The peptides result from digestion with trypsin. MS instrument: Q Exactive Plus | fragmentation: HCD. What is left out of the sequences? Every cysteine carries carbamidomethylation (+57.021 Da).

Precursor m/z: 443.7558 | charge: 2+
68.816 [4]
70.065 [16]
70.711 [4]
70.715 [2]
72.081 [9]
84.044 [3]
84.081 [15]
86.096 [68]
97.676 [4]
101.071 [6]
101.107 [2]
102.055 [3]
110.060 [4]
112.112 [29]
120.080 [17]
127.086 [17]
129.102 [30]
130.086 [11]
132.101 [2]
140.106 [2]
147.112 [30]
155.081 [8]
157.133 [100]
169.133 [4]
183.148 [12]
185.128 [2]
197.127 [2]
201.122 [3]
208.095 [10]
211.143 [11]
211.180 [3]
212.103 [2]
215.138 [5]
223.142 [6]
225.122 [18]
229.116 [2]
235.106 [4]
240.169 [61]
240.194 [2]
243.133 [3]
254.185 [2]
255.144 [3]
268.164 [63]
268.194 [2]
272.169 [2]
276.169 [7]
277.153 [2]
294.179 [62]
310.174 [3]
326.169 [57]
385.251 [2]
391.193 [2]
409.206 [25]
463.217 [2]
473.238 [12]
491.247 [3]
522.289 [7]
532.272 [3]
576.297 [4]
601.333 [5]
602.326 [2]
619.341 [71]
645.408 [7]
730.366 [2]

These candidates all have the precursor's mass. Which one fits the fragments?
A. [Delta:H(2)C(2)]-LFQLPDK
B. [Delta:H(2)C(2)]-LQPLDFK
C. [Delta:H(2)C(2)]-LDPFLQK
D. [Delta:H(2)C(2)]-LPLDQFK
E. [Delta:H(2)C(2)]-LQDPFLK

B, namely [Delta:H(2)C(2)]-LQPLDFK. Ion matches (b and y): 2 for A, 8 for B, 3 for C, 3 for D and 5 for E.

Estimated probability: 90%
Ions assigned:
* 70.065 = immonium P
* 84.044 = immonium Q-NH3
* 84.081 = immonium K-NH3
* 86.096 = immonium L/I
* 101.071 = immonium Q
* 101.107 = immonium K
* 112.112 = a1+
* 120.080 = immonium F
* 129.102 = y1-H2O+
* 130.086 = y1-NH3+
* 140.106 = b1+
* 147.112 = y1+
* 183.148 = internal PL-CO
* 201.122 = internal LD-CO
* 211.143 = internal PL
* 229.116 = internal LD
* 240.169 = a2+
* 268.164 = b2+
* 276.169 = y2-H2O+
* 277.153 = y2-NH3+
* 294.179 = y2+
* 310.174 = y5++
* 326.169 = internal PLD
* 391.193 = y3-H2O+
* 409.206 = y3+
* 473.238 = internal PLDF
* 522.289 = y4+
* 576.297 = b5-NH3+
* 601.333 = y5-H2O+
* 619.341 = y5+
* 730.366 = y6-NH3+